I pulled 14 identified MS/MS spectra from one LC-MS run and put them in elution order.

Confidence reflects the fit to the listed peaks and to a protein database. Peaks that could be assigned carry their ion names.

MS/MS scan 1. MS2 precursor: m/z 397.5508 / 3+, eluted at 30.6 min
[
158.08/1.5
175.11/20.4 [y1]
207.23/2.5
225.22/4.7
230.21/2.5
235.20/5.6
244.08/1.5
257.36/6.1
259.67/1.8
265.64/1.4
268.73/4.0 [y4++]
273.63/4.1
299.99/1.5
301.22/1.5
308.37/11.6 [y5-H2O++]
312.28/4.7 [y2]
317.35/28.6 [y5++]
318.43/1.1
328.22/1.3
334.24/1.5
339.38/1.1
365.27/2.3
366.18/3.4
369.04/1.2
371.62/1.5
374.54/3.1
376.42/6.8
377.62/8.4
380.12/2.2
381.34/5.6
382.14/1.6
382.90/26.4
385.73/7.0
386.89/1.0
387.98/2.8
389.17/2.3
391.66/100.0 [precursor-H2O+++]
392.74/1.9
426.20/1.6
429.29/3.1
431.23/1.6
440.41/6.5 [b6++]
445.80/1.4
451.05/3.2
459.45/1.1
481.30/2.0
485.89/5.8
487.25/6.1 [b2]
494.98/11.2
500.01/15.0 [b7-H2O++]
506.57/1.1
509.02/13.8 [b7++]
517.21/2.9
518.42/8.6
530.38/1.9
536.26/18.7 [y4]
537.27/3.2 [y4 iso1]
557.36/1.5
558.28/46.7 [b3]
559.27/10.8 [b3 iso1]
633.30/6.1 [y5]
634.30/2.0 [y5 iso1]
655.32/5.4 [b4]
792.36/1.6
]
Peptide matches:
1) [TMT6plex]-AWAPHSHR: near certain

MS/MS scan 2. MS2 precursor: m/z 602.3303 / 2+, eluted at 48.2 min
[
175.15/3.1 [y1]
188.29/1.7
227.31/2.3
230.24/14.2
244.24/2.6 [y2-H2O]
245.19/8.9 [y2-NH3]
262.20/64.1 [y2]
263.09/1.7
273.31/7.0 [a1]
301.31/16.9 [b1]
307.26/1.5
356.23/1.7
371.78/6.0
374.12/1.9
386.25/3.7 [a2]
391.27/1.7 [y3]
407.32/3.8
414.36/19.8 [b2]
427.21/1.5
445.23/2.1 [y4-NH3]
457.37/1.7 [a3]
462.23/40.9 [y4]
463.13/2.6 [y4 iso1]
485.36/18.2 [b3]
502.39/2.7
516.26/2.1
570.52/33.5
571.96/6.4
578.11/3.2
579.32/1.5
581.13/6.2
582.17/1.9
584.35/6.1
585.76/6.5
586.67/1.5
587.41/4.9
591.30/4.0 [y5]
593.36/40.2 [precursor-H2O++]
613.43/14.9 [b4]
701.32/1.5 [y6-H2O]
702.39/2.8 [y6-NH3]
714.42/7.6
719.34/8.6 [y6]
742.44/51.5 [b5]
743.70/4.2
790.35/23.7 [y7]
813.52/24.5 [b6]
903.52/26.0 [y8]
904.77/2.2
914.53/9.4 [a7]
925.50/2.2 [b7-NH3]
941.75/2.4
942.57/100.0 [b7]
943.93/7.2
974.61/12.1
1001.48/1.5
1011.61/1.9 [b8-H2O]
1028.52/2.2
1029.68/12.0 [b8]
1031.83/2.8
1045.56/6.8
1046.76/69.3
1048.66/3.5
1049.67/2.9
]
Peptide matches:
1) [TMT6plex]-ALAQEAESR: near certain

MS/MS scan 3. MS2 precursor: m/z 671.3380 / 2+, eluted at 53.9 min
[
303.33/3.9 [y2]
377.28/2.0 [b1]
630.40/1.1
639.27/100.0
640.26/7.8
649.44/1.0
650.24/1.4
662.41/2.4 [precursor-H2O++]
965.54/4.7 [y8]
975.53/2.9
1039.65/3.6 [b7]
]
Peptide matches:
1) [TMT6plex]-M[Oxidation]PTFTSEQR: very likely

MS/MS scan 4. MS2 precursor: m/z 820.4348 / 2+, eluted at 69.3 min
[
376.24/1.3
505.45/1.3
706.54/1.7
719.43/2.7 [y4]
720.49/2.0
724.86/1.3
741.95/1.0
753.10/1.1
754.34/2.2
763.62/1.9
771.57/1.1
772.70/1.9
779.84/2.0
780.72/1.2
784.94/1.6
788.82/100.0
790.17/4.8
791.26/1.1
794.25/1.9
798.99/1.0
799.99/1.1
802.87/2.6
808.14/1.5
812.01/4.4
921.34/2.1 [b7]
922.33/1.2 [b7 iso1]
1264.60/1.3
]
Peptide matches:
1) [TMT6plex]-AGM[Oxidation]TEADLTEK[TMT6plex]: very likely

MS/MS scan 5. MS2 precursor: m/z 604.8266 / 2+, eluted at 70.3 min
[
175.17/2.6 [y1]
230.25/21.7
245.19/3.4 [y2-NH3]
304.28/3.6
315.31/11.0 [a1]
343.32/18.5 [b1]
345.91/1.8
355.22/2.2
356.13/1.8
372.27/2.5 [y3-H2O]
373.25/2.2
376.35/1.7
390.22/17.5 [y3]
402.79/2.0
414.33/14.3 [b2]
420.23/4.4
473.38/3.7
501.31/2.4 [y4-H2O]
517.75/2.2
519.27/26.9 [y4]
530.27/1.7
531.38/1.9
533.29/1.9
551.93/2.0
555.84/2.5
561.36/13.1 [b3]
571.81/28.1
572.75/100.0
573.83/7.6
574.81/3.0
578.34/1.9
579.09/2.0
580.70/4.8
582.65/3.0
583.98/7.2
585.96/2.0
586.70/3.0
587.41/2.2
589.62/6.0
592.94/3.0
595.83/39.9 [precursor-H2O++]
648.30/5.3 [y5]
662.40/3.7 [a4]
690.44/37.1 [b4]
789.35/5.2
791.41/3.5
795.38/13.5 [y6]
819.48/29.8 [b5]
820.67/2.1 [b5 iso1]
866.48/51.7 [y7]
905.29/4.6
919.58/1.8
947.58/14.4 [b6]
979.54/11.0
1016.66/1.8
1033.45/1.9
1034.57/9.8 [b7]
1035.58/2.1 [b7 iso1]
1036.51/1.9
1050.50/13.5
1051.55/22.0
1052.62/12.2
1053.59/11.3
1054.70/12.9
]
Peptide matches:
1) [TMT6plex]-IAFEEQSR: near certain

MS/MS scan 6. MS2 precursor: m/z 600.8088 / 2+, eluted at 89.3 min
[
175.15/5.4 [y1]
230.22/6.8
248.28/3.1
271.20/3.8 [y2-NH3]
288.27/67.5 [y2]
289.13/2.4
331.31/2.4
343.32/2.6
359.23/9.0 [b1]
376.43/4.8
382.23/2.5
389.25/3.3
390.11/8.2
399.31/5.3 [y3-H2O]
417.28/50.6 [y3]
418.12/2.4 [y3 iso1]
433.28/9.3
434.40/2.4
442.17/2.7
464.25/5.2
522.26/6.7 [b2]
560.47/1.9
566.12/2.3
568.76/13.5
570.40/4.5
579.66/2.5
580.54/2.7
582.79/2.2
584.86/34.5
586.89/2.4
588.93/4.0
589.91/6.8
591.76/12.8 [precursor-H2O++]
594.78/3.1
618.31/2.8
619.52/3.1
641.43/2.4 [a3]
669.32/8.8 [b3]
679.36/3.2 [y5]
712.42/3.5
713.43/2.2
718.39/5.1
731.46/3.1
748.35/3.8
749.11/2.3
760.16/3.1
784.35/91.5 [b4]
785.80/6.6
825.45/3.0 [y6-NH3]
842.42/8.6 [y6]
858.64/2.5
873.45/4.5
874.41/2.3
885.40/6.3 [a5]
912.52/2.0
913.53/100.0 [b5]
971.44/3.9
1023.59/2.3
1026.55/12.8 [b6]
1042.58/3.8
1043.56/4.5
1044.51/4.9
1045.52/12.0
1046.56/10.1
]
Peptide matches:
1) [TMT6plex]-EYFDELR: near certain

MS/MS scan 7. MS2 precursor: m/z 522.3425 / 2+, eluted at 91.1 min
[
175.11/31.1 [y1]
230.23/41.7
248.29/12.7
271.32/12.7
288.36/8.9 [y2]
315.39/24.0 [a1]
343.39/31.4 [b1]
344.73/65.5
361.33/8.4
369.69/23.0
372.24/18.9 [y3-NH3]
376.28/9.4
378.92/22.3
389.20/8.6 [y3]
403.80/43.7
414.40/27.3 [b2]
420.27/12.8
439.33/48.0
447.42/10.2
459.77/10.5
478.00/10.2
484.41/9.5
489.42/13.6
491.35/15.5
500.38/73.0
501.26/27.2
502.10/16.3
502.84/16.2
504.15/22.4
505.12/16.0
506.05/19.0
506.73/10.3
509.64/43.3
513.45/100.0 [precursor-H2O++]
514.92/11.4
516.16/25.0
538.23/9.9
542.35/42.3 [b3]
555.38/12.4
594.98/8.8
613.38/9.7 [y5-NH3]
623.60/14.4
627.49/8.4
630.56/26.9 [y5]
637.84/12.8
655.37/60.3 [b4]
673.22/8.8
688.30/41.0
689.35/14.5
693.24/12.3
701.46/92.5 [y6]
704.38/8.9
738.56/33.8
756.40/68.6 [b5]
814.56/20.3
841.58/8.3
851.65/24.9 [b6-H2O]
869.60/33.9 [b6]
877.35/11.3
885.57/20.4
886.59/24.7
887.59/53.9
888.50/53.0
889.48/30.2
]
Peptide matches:
1) [TMT6plex]-LAQLTLR: near certain

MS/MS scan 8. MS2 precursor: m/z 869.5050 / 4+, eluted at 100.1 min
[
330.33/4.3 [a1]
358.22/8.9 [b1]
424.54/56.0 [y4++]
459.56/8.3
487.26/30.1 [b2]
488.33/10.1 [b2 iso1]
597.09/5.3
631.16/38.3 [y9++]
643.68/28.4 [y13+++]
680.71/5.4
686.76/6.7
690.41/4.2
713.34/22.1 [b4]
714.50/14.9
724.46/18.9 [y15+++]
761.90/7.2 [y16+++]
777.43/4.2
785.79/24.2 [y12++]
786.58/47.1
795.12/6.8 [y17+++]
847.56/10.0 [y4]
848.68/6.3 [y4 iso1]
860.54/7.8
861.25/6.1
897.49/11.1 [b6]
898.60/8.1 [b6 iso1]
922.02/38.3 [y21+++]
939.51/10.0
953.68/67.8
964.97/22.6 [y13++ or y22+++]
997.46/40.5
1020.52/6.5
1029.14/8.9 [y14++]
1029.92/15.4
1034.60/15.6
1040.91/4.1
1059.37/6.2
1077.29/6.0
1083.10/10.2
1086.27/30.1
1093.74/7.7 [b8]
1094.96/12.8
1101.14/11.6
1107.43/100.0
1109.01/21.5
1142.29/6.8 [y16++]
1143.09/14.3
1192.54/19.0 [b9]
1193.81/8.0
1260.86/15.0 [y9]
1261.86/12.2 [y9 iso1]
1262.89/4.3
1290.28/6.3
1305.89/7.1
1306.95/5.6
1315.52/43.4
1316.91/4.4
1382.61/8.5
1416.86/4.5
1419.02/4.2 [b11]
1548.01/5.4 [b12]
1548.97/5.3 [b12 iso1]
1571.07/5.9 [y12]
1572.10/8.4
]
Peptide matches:
1) [TMT6plex]-QEPEPSPVVILEK[TMT6plex]PNVPGGSDGGK[TMT6plex]K[TMT6plex]: near certain

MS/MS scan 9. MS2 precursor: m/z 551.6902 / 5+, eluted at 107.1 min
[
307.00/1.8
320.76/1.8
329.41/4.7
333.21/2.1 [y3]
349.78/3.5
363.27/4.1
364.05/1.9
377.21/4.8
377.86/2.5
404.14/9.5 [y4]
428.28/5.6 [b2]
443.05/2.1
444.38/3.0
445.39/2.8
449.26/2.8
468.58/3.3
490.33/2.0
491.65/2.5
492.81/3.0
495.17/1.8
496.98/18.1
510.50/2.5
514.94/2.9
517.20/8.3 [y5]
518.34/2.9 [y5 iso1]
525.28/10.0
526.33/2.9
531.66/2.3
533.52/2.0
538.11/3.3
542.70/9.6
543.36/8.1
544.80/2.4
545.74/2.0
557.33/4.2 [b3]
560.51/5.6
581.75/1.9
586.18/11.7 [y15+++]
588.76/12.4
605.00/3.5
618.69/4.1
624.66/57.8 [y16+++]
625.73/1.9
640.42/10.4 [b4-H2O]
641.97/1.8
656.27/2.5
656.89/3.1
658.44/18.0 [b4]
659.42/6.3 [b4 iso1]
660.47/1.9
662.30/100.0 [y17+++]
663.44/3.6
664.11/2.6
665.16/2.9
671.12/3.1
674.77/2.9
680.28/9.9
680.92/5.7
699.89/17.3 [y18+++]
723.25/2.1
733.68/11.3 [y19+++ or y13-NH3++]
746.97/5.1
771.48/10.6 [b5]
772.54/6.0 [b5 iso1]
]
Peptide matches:
1) [TMT6plex]-VVETLLDC[Carbamidomethyl]LHHPEEHQALATGR: near certain

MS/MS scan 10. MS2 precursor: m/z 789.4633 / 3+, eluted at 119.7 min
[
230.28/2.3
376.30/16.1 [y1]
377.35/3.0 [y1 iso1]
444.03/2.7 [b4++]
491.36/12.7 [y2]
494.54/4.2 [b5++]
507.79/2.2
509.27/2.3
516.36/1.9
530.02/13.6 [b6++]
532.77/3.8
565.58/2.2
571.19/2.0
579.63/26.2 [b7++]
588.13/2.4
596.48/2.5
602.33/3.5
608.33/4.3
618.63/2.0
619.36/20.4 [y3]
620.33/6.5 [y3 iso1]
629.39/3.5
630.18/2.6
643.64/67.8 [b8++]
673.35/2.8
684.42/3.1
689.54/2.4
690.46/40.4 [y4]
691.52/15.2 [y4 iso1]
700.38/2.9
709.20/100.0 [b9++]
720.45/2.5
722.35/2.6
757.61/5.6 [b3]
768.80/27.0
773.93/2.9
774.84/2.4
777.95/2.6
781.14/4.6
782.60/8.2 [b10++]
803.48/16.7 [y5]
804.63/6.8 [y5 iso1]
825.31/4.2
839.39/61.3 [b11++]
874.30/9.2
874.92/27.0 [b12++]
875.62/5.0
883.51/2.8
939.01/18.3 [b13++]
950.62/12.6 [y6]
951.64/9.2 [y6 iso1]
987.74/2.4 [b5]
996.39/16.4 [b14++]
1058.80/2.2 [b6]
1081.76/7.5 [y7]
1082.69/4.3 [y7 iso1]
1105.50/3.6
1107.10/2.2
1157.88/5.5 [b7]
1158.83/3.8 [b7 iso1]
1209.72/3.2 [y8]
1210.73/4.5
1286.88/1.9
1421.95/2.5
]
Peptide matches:
1) [TMT6plex]-K[TMT6plex]VAETAVQMFIAQDK[TMT6plex]: near certain

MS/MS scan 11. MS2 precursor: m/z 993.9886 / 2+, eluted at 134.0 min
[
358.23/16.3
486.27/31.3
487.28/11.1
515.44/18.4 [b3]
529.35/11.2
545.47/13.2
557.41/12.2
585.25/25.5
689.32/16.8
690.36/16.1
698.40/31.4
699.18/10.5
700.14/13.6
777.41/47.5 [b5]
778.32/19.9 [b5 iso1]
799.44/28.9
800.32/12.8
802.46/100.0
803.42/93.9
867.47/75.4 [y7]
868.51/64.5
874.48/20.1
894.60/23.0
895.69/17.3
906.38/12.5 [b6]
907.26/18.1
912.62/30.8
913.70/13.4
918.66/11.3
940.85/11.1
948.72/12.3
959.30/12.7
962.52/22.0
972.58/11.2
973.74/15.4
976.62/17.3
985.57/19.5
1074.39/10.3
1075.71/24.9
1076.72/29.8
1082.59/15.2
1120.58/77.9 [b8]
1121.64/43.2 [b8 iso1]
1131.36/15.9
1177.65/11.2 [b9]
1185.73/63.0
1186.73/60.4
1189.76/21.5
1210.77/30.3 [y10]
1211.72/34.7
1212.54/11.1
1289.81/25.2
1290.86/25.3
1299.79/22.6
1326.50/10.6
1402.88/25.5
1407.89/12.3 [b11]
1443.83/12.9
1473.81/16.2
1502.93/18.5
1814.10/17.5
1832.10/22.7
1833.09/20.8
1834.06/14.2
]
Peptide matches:
1) [TMT6plex]-EGVFDEVDGMVYIER: very likely

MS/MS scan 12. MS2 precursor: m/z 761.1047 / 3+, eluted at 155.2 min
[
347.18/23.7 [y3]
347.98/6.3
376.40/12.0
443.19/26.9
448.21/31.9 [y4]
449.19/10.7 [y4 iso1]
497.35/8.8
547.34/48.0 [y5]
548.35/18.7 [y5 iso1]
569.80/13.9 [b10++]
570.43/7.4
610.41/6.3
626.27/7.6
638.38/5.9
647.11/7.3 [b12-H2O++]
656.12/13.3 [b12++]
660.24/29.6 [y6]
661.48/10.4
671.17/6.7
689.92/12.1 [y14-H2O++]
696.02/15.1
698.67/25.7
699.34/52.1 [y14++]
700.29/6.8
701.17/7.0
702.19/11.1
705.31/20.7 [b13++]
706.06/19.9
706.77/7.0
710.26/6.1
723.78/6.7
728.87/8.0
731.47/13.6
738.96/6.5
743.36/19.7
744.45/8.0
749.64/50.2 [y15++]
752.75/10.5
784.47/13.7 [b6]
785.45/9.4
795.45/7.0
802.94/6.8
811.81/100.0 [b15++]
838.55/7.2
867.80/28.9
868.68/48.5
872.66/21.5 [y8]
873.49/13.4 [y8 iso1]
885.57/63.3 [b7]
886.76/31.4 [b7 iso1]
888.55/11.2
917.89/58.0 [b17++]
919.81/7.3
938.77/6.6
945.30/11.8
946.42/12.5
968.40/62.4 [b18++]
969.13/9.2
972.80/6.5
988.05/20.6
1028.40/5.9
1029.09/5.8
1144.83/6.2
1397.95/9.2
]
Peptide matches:
1) [TMT6plex]-VTSGPLTPGVDGVIVLVTGDR: very likely

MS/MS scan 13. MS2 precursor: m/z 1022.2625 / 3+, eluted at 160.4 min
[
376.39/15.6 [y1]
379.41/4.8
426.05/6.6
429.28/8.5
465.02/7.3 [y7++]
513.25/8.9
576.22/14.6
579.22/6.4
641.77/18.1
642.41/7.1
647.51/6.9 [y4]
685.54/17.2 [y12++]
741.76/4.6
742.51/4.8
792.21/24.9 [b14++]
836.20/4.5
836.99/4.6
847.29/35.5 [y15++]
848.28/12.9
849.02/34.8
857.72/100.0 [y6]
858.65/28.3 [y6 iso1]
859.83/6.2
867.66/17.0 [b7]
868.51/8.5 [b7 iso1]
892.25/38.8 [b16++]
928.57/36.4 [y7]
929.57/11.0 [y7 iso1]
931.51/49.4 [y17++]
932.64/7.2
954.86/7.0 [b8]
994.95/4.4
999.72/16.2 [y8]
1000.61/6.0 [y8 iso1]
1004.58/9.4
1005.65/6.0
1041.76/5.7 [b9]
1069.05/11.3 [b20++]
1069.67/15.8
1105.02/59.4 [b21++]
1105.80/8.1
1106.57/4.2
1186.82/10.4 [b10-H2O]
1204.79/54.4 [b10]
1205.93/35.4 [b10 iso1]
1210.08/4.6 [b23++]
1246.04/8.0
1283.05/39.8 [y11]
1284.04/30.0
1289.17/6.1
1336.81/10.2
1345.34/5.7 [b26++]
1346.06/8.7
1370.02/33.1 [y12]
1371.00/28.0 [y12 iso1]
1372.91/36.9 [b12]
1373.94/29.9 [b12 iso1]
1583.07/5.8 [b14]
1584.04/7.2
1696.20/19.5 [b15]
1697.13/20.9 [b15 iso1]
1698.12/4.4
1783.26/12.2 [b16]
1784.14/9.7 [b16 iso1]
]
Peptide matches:
1) [TMT6plex]-VLGGPTLSSYPAPLISPDAAAPLASIK[TMT6plex]: near certain

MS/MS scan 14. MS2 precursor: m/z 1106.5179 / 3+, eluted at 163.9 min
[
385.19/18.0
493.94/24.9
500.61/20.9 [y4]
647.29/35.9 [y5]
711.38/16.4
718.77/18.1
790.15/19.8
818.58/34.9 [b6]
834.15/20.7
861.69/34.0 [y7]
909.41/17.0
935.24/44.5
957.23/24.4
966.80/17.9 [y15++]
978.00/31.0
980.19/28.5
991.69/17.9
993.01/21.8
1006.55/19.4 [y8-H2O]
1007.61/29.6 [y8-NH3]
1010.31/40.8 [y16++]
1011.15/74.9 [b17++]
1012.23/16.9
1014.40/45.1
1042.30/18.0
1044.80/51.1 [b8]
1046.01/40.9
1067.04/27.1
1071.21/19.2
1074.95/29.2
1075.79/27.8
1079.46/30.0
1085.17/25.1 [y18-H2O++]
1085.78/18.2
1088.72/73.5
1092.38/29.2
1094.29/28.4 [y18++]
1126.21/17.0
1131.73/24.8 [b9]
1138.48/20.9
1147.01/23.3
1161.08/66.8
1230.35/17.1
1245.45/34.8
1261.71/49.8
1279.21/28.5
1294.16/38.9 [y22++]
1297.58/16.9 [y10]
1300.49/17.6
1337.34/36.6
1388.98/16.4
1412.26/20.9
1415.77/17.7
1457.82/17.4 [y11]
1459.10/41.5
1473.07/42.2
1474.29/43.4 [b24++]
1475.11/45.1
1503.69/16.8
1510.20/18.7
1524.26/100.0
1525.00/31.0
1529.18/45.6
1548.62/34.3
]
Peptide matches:
1) [TMT6plex]-AFLGLSPESPASPM[Oxidation]DDC[Carbamidomethyl]C[Carbamidomethyl]LYDVFEVPR: very likely

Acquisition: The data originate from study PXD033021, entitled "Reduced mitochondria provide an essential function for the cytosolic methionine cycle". Sample from Paratrimastix pyriformis. The study maps the subcellular proteome of the free-living anaerobic flagellate Paratrimastix pyriformis, which has reduced mitochondria, using LOPIT. Differential centrifugation fractions were TMT-labelled, pooled into one multiplex and split into high-pH reversed-phase fractions, to assign proteins to organelles including those of one-carbon folate metabolism. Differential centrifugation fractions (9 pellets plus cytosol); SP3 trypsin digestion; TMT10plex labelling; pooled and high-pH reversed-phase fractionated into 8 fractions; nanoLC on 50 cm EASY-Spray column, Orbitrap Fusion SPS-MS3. Sample details: material: cells; tmt channels: differential centrifugation subcellular fractions (LOPIT). Peptides were generated by digestion with trypsin. Instrument: Orbitrap Fusion, CID. Fragments were measured at unit resolution, so match them within 0.5 m/z.